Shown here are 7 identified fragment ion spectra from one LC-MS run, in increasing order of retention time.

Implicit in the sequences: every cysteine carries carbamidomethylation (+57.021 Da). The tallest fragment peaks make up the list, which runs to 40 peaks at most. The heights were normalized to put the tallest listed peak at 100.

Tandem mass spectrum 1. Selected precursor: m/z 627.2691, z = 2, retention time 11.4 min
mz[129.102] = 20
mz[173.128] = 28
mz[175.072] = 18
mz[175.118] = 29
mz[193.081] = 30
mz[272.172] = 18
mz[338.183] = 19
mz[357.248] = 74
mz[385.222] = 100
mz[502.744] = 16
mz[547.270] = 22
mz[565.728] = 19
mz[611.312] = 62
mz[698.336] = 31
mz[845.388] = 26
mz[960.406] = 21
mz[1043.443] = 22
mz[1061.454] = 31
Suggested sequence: RVEPESM[Oxidation]DTSS (high)
Chemical formula: C48H80N14O23S; Calculated mass: 1252.5241 Da; Backbone bonds with an ion: 6 of 10
Labelled peaks:
175.072 y2-H2O
193.081 y2
385.222 b3
611.312 b5
698.336 b6
845.388 b7
960.406 b8
1043.443 b9-H2O
1061.454 b9

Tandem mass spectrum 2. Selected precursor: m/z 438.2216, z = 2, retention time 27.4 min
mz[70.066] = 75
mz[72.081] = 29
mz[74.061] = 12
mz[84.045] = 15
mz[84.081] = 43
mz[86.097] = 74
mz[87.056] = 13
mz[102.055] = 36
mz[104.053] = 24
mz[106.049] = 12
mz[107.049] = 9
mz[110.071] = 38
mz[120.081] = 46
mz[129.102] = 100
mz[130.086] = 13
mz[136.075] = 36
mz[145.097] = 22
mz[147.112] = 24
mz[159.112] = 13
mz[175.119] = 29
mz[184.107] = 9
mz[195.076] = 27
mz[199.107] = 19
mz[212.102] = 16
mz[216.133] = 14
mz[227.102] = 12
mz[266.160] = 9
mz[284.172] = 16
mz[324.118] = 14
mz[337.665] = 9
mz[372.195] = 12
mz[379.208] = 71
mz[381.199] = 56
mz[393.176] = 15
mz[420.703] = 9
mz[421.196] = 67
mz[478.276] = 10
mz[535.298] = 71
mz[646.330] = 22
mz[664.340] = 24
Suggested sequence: NPEGVGFR (high)
Chemical formula: C38H58N12O12; Calculated mass: 874.4297 Da; Backbone bonds with an ion: 6 of 7
Labelled peaks:
70.066 imm P
72.081 imm V
84.045 imm E-H2O
87.056 a1
102.055 imm E
120.081 imm F
175.119 y1
184.107 a2
195.076 b2-NH3
199.107 int PE-CO
212.102 b2
227.102 int PE
324.118 b3-NH3
372.195 y7-H2O^2+
379.208 y3
381.199 y7^2+
478.276 y4
535.298 y5
646.330 y6-H2O
664.340 y6

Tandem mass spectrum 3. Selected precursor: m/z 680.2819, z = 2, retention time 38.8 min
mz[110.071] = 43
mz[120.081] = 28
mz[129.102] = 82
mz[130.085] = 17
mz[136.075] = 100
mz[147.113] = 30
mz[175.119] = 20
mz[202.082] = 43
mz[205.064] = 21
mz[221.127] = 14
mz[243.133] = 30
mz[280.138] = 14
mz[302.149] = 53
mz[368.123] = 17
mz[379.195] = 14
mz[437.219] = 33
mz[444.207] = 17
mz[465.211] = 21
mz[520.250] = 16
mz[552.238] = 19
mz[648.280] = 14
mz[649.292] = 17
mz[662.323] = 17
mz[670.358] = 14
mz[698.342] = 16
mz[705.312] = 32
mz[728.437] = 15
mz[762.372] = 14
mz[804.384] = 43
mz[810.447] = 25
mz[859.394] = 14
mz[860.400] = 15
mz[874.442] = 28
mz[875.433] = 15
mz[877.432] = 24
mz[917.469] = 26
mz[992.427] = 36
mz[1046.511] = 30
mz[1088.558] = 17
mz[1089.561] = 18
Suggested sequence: M[Oxidation]GYDDLECNVK (high)
Chemical formula: C55H86N14O22S2; Calculated mass: 1358.5483 Da; Backbone bonds with an ion: 6 of 10
Labelled peaks:
129.102 y1-H2O
130.085 y1-NH3
136.075 imm Y
147.113 y1
205.064 b2
368.123 b3
520.250 y4
648.280 p-CH4SO^2+
649.292 y5
762.372 y6
859.394 y7-H2O
860.400 y7-H2O M+1
992.427 y8

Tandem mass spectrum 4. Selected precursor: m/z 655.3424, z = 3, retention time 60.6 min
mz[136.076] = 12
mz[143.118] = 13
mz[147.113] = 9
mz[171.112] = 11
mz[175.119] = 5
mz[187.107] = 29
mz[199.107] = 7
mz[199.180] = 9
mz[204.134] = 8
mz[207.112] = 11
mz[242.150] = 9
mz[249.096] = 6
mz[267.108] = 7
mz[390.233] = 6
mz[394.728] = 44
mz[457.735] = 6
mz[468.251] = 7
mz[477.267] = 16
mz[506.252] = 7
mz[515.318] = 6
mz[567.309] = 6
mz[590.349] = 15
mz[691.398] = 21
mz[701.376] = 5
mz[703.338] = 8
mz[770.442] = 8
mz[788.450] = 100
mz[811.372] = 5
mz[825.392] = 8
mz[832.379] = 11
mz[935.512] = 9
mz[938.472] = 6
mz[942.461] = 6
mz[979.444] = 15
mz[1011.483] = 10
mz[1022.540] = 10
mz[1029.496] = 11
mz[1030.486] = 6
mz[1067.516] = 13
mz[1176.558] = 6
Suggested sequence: EHDKYVGLSFPTISSVGK (high)
Chemical formula: C89H138N22O28; Calculated mass: 1963.0051 Da; Backbone bonds with an ion: 10 of 17
Labelled peaks:
136.076 imm Y
143.118 int GL-CO
147.113 y1
171.112 int GL
187.107 y2-NH3
199.107 int PT
204.134 y2
249.096 b2-H2O
267.108 b2
390.233 y4
394.728 y8^2+
477.267 y5
506.252 b9-H2O^2+
590.349 y6
691.398 y7
770.442 y8-H2O
788.450 y8
811.372 b7-H2O
935.512 y9
942.461 b8
1011.483 b9-H2O
1022.540 y10
1029.496 b9
1176.558 b10

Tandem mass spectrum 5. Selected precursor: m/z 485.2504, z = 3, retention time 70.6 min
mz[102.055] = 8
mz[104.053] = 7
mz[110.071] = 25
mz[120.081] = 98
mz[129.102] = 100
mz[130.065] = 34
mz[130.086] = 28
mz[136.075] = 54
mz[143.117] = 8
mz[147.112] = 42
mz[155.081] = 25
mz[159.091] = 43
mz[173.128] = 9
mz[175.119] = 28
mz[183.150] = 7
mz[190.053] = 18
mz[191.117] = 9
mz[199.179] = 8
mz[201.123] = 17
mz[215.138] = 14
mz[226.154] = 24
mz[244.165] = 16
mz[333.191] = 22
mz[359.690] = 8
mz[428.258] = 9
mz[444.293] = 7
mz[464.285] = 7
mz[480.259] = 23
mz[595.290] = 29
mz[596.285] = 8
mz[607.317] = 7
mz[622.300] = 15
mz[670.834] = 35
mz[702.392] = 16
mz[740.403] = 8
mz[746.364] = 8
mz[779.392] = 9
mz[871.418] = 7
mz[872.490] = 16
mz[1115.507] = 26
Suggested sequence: IPKEDYLDFWK (high)
Chemical formula: C71H100N14O19; Calculated mass: 1452.7289 Da; Backbone bonds with an ion: 9 of 10
Labelled peaks:
102.055 imm E
120.081 imm F
129.102 y1-H2O
130.086 y1-NH3
136.075 imm Y
147.112 y1
159.091 imm W
183.150 a2
226.154 int PK
333.191 y2
480.259 y3
595.290 y4
622.300 y9^2+
670.834 y10^2+
746.364 b6
871.418 y6
1115.507 y8

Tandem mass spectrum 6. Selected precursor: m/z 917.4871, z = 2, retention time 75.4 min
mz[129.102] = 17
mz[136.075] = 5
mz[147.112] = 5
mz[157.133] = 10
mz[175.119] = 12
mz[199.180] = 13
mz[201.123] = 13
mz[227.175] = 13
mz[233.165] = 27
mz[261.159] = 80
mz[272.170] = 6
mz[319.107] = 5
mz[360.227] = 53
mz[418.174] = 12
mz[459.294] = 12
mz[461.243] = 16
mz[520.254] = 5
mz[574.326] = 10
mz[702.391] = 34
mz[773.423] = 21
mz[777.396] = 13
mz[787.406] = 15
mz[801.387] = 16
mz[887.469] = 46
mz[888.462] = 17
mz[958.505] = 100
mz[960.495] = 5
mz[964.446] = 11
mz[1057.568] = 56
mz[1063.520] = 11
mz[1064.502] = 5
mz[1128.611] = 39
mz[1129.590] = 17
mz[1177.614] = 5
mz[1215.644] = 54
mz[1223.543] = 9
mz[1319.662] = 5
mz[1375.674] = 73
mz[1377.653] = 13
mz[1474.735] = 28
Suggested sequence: LFVVCSAVANAGALANTR (high)
Chemical formula: C79H132N24O24S; Calculated mass: 1832.9567 Da; Backbone bonds with an ion: 13 of 17
Labelled peaks:
175.119 y1
233.165 a2
261.159 b2
319.107 int CSA
360.227 b3
418.174 int VCSA
459.294 b4
461.243 y4
574.326 y5
702.391 y7
773.423 y8
777.396 b7
787.406 y16^2+
887.469 y9
958.505 y10
1057.568 y11
1128.611 y12
1215.644 y13
1375.674 y14
1474.735 y15

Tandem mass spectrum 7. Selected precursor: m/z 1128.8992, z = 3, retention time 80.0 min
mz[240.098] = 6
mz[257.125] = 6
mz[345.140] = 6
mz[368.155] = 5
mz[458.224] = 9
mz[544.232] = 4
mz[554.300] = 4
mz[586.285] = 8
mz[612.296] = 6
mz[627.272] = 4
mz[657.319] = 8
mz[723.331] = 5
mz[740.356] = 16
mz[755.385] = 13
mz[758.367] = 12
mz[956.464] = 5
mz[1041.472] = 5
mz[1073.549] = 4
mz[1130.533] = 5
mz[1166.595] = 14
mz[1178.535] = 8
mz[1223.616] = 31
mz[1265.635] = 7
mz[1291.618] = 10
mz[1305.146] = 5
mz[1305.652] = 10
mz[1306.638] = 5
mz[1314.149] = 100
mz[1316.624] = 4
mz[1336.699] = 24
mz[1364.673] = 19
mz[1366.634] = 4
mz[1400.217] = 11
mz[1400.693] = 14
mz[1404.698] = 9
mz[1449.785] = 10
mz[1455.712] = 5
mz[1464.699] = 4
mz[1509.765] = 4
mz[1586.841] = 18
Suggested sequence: LSEQQATPPTADEETTVHIIGPFFSVQSAQR (fairly high)
Chemical formula: C148H230N40O51; Calculated mass: 3383.6634 Da; Backbone bonds with an ion: 11 of 30
Labelled peaks:
257.125 int QQ
345.140 int SEQ
458.224 b4
586.285 b5
657.319 b6
740.356 b7-H2O
758.367 b7
1073.549 y19^2+
1166.595 y10
1223.616 y11
1265.635 y23^2+
1305.146 y24-H2O^2+
1305.652 y24-H2O^2+ M+1
1314.149 y24^2+
1336.699 y12
1364.673 y25^2+
1449.785 y13
1455.712 y27-NH3^2+
1586.841 y14

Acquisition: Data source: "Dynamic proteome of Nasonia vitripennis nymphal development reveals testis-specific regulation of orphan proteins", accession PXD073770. Source species: Nasonia vitripennis. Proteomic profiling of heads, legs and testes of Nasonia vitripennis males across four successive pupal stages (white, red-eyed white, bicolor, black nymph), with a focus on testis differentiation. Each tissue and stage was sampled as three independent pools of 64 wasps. Enzyme: trypsin. Data acquired on Q Exactive HF.